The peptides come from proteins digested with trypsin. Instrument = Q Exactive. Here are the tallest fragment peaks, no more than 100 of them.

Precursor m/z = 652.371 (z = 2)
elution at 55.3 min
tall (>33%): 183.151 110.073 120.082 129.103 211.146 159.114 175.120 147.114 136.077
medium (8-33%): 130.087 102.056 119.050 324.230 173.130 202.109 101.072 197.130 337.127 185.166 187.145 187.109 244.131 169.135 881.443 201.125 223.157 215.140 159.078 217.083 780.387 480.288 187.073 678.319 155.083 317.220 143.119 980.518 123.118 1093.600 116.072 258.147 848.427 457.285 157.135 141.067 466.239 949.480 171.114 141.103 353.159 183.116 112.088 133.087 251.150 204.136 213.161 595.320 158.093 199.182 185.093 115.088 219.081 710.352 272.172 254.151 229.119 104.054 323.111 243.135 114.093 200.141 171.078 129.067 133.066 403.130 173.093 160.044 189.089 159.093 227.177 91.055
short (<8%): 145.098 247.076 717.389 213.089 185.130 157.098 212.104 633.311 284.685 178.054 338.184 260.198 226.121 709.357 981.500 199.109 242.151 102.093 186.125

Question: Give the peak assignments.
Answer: 147.114 [y1 +K] | 260.198 [y2 +L] | 317.220 [y3 +G] | 480.288 [y4 +Y] | 709.357 [y6 +ND] | 780.387 [y7 +A] | 881.443 [y8 +T] | 980.518 [y9 +V] | 1093.600 [y10 +L] | 211.146 [b2 +PI] | 324.230 [b3 +L] | 129.103 [y1-H2O] | 130.087 [y1-NH3] | 183.151 [a2] | 136.077 [immonium Y]

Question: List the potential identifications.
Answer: PILVTANDYGLK
How sure: very high